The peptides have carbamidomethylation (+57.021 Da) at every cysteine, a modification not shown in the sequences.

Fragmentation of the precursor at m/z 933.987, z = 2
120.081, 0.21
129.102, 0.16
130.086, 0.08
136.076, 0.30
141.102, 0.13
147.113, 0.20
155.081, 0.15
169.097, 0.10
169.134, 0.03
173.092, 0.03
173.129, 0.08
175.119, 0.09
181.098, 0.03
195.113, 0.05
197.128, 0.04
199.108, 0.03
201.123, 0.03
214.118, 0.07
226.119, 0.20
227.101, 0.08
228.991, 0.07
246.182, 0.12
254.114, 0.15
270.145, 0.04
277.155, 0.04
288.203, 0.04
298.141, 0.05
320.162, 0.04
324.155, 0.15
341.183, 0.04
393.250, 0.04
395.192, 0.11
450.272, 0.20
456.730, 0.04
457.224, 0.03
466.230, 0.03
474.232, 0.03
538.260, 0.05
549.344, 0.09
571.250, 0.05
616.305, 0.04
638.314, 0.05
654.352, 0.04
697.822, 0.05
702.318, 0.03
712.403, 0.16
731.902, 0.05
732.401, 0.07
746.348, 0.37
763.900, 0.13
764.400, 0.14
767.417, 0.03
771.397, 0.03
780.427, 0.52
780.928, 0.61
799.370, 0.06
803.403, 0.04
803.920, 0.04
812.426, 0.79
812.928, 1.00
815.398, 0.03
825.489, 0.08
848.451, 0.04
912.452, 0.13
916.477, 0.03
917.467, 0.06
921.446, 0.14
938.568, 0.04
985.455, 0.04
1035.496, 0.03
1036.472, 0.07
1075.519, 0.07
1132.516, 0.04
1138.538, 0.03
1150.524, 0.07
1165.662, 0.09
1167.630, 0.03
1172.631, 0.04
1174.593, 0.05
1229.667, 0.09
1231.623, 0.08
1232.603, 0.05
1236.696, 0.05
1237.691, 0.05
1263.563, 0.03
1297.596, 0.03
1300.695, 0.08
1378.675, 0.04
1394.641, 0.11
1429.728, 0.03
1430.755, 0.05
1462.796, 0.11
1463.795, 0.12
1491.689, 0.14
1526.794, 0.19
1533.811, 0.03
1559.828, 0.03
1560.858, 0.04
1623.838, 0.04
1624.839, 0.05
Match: unassigned
Observed mass: 1865.959 Da

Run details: Experimental condition: organism: Metallosphaera javensis and Candidatus Micrarchaeota ARM-1; material: whole cells; treatment: co-culture with symbiont ARM-1. Protease used: trypsin. Fragmentation: HCD; instrument: Orbitrap Exploris 480.